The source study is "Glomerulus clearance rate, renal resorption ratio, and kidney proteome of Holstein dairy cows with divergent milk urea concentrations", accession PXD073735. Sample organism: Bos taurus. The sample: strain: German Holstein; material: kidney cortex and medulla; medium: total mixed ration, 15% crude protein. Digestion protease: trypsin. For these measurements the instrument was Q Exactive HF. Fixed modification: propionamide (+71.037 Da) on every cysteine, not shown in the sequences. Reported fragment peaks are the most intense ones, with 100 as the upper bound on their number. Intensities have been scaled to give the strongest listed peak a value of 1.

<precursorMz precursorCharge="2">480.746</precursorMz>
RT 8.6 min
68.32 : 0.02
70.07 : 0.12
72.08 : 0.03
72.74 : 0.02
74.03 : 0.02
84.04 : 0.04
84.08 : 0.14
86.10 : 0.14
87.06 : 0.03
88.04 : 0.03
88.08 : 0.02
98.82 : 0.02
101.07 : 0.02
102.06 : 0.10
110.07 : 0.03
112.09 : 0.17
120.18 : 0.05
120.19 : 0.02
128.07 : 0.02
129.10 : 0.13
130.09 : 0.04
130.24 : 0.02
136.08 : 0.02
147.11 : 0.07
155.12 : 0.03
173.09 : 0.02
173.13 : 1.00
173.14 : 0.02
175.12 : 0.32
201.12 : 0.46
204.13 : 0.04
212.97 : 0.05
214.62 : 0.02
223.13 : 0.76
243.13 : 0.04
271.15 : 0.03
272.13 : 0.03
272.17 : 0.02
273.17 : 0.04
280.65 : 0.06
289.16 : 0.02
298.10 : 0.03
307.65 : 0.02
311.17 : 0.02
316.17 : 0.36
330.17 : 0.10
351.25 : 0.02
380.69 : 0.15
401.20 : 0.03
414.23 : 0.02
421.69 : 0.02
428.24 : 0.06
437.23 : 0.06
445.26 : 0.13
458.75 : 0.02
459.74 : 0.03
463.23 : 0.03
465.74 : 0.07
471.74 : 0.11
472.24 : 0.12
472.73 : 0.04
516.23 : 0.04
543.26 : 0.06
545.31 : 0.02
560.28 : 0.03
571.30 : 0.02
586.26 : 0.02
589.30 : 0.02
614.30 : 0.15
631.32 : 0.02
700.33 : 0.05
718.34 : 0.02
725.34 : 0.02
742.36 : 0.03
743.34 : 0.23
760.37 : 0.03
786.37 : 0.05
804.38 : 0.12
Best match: SLEADNRR [0.98]
Modified residues: none; Formula: C37H65N15O15; Backbone bonds with an ion: 6 of 7; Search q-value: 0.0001; Organism: Bos taurus; Observed mass: 959.477 Da; Order taken from the database: N6-R7
Interpreted peaks:
- y1, 175.12
- y3, 445.26
- y4, 560.28
- y4^2, 280.65
- y5^2, 316.17
- y6, 760.37
- y6^2, 380.69
- y7^2, 437.23
- b2, 201.12
- b3, 330.17
- b4, 401.20
- b5, 516.23
- b7, 786.37
- y3-NH3, 428.24
- y4-NH3, 543.26
- y4-NH3^2, 272.13
- y5-NH3, 614.30
- y5-NH3^2, 307.65
- y6-H2O, 742.36
- y6-NH3, 743.34
- a2, 173.13
- precursor-H2O^2, 471.74
- precursor-NH3^2, 472.24
- int(LE), 243.13
- int(NR), 271.15
- imm. E-H2O, 84.04
- imm. L/I, 86.10
- imm. N, 87.06
- imm. D, 88.04
- imm. E, 102.06
- imm. R-NH3, 112.09